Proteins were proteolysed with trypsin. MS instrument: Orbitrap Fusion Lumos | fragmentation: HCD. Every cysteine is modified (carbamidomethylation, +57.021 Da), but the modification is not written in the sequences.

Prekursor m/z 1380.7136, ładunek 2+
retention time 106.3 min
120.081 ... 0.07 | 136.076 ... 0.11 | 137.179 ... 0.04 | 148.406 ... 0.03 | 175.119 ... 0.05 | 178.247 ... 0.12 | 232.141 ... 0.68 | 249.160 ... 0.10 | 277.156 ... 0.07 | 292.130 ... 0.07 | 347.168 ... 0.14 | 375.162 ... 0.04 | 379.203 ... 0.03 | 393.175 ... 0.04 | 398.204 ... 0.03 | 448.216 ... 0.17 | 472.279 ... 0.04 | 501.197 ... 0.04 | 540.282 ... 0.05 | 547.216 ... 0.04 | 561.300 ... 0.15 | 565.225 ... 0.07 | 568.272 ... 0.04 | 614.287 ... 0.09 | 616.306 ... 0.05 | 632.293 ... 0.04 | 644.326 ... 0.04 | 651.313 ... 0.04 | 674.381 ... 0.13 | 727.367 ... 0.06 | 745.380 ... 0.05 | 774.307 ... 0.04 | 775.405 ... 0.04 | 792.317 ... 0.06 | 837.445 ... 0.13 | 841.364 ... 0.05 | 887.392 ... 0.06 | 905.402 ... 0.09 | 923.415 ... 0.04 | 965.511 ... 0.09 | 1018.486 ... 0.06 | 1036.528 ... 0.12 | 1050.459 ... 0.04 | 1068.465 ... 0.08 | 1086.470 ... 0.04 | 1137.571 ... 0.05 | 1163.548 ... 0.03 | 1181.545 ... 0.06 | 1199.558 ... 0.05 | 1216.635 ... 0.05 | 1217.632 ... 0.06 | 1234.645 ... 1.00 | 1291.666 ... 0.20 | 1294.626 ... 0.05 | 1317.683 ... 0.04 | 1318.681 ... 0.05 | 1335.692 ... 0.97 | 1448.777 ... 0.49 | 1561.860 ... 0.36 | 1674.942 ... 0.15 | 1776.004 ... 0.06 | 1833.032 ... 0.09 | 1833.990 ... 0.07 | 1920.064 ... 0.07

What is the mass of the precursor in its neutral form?
The value is 2759.413 Da, the product of (m/z − 1.00728) and 2.

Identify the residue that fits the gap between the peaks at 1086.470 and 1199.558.
The peaks are 113.088 apart, matching leucine or isoleucine (L/I) with residue mass 113.084.

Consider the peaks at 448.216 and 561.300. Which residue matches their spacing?
The separation is 113.084, consistent with leucine or isoleucine (L/I) at residue mass 113.084.

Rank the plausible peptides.
1. YLSGFTGDSGTLLITPTAQYLLTDGR (confidence 0.99)

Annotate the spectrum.
y1 175.12, y2 232.14, y3 347.17, y4 448.22, y5 561.30, y6 674.38, y7 837.45, y8 965.51, y11 1234.65, y12 1335.69, y13 1448.78, y14 1561.86, y15 1674.94, y16 1776.00, y17 1833.03, y18 1920.06, b2 277.16, b5 568.27, b8 841.36, b11 1086.47, b12 1199.56, y11-H2O 1216.64, y11-NH3 1217.63, y12-H2O 1317.68, y12-NH3 1318.68, b6-H2O 651.31, b11-H2O 1068.47, b12-H2O 1181.55, b13-H2O 1294.63, a2 249.16, a5 540.28, int QY 292.13, int SGFT 393.18, int PTAQ 398.20, F immonium 120.08, Y immonium 136.08